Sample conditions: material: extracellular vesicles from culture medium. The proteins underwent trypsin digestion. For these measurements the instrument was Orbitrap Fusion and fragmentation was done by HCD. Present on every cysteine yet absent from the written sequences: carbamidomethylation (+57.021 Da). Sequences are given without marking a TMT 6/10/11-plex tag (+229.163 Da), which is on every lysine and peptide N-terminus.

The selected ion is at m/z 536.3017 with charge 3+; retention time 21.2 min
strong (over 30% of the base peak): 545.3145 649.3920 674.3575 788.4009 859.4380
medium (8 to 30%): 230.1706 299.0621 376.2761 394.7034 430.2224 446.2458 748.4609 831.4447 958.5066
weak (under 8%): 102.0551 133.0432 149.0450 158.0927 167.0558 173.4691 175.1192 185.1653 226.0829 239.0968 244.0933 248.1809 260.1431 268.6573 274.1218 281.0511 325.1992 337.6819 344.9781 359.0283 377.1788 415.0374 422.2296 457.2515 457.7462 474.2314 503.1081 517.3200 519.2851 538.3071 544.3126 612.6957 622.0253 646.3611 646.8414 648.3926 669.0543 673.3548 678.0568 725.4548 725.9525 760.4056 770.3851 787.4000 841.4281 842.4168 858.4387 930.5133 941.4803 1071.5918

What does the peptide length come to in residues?
Residues: 10.

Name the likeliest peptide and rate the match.
#1 TDVENAVLCK	very high

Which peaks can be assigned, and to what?
y_1+ = 376.2761 | y_2++ = 268.6573 | y_3+ = 649.3920 | y_3++ = 325.1992 | y_4+ = 748.4609 | b_2+ = 446.2458 | b_3+ = 545.3145 | b_4+ = 674.3575 | b_5+ = 788.4009 | b_6+ = 859.4380 | b_7+ = 958.5066 | b_8+ = 1071.5918 | y_2-NH3+ = 519.2851 | y_2-NH3++ = 260.1431 | b_5-H2O+ = 770.3851 | b_6-H2O+ = 841.4281 | b_6-NH3+ = 842.4168 | b_7-NH3+ = 941.4803 | a_3+ = 517.3200 | a_4+ = 646.3611 | a_5+ = 760.4056 | a_6+ = 831.4447 | a_7+ = 930.5133 | internal EN-H2O = 226.0829 | internal EN = 244.0933 | internal LC = 274.1218 | imm E = 102.0551 | imm C(cam) = 133.0432 | tag ion = 230.1706

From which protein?
Transmembrane 9 superfamily member (CHLRE_16g675958v5, A0A2K3CTZ8), residues 58 to 67.

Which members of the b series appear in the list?
b2, b3, b4, b5, b6, b7 and b8.

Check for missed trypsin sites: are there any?
No site was missed.